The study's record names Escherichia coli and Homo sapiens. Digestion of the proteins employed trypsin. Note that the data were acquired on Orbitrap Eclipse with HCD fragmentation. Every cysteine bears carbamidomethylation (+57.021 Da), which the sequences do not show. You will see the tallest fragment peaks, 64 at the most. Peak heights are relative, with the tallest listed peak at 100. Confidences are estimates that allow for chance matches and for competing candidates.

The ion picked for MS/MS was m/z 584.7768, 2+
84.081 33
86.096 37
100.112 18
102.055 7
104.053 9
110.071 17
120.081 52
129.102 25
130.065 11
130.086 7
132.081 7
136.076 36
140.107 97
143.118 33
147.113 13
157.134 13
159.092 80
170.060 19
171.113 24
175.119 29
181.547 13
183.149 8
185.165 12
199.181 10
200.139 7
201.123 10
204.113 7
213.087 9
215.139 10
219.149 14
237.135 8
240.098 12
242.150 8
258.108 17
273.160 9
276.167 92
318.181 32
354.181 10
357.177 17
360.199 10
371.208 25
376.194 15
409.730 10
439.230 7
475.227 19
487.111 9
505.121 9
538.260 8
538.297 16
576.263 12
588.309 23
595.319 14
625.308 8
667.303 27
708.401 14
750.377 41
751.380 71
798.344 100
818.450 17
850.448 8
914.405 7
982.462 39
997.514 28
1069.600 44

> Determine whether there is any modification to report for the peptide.
Yes. Modification entry: propionylation on K2.

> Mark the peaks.
* 175.12 = y1 +R
* 276.17 = y2 +T
* 538.26 = y4 +FD
* 667.30 = y5 +E
* 798.34 = y6 +M
* 982.46 = y7 +K[+56.0262]
* 371.21 = b2 +WK[+56.0262]
* 354.18 = b2-NH3
* 576.26 = parent-NH3²⁺
* 102.06 = imm. E
* 104.05 = imm. M
* 120.08 = imm. F
* 159.09 = imm. W

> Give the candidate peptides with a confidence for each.
WK[+56.0262]MEFDTR - 90%

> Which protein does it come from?
NADH dehydrogenase [ubiquinone] iron-sulfur protein 4, mitochondrial (NDUFS4, O43181, Homo sapiens), residues 97 to 104.

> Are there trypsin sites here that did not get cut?
Count: 0.

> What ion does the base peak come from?
It is y6 at m/z 798.344: the last 6 residues (MEFDTR), charge 1+.

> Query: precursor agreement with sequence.
Using the theoretical m/z of 584.7764, one obtains an error of +0.7 ppm.